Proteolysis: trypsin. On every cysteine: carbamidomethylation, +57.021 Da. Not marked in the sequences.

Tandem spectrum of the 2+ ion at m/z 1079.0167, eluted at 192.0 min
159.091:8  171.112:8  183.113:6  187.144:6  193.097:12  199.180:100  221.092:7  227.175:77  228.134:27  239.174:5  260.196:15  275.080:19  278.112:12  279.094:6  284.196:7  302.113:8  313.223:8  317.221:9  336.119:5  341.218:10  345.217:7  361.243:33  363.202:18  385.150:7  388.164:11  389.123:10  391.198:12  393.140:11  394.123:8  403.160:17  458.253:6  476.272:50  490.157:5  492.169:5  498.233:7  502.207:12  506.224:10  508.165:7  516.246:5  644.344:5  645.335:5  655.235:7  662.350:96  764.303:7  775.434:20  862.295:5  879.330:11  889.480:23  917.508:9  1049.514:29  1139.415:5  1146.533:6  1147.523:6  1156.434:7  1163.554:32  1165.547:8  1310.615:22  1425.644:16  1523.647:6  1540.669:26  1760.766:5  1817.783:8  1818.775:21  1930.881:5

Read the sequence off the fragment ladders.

For precursor m/z 1079.0167 and charge 2+: neutral mass 2156.019 Da.

y ladder (C-terminus first), start = water + proton (19.018):
y2 260.196: +241.178 = a mass that would fit K + L/I
y3 361.243: +101.047 = T
y4 476.272: +115.029 = D
y5 662.350: +186.078 = W
y6 775.434: +113.084 = L/I
y7 889.480: +114.046 = N
y8 1049.514: +160.034 = C(+57.02)
y9 1163.554: +114.040 = N
y10 1310.615: +147.061 = F
y11 1425.644: +115.029 = D
y12 1540.669: +115.025 = D
y14 1760.766: +220.097 = a mass that would fit G + Y
y15 1817.783: +57.017 = G
y16 1930.881: +113.098 = L/I
From: last y ion; to: whole peptide (MH+); difference: 226.15 = unidentified residues

So far the sequence reads [226.15 Da]LG[220.097 Da]DDFNCNLWDT[241.178 Da], with masses in place of the unread parts. Any L could be I.

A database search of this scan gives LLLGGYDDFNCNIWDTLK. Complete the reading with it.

226.15 Da is LL, whose residues add up to 226.168.
220.097 Da is GY, whose residues add up to 220.085.
241.178 Da is LK, whose residues add up to 241.179.
The peptide's calculated mass is 2156.025 Da.

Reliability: 99%
Fragment annotation: imm(W) (159.091), LG internal (171.112), GY-CO internal (193.097), a2 (199.180), GY internal (221.092), b2 (227.175), NI internal (228.134), y2 (260.196), NC internal (275.080), GGY internal (278.112), LLG internal (284.196), WD internal (302.113), GYD internal (336.119), LLGG internal (341.218), y3 (361.243), WDT-H2O internal (385.150), CNI internal (388.164), NCN internal (389.123), LGGY internal (391.198), GGYD internal (393.140), YDD internal (394.123), WDT internal (403.160), y4-H2O (458.253), y4 (476.272), DDFN internal (492.169), NCNI internal (502.207), IWDT internal (516.246), y5-H2O (644.344), y5 (662.350), y6 (775.434), y7 (889.480), y8 (1049.514), y9-NH3 (1146.533), y9 (1163.554), y10 (1310.615), y11 (1425.644), y12-NH3 (1523.647), y12 (1540.669), y14 (1760.766), y15 (1817.783), y16 (1930.881)